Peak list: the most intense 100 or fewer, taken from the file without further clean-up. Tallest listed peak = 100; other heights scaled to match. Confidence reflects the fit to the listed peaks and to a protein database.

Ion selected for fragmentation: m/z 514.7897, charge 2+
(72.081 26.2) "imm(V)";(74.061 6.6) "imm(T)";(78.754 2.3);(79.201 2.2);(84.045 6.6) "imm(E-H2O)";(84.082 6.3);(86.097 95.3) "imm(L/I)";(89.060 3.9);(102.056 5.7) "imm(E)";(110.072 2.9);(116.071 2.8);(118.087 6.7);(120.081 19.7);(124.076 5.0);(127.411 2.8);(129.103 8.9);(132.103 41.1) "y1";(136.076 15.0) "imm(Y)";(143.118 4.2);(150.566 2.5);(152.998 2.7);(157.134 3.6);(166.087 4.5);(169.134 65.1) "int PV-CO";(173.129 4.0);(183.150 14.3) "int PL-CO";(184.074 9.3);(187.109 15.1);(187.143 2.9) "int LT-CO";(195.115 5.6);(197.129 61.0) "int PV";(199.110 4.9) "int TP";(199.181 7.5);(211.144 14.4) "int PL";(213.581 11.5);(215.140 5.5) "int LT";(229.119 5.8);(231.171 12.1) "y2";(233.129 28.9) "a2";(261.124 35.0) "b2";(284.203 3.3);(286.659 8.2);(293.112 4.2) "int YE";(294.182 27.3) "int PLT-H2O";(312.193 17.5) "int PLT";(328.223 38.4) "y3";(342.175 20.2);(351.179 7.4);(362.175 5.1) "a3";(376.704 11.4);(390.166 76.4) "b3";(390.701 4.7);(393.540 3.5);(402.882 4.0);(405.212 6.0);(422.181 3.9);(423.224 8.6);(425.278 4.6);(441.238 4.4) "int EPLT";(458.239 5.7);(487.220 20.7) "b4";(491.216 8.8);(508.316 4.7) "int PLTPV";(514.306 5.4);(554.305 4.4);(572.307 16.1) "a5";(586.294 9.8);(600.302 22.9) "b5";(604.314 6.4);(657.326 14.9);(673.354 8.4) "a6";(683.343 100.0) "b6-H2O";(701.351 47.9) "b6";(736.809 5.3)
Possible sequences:
1) PYEPLTPVL - 99%
Modifications: none
Theoretical neutral mass: 1027.5590 Da
Error: +5.7 ppm
Explained intensity: 74%
Backbone bonds with an ion: 7 of 8
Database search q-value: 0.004
Measured neutral mass: 1027.565 Da
Order not fixed by the main ion series: P1-Y2

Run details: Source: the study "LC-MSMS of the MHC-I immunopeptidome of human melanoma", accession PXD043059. Organism(s): Homo sapiens. Experimental condition: extract: MHC class I immunoprecipitated peptides. The peptides went into the measurement without being digested by a protease. The measurements were made on orbitrap.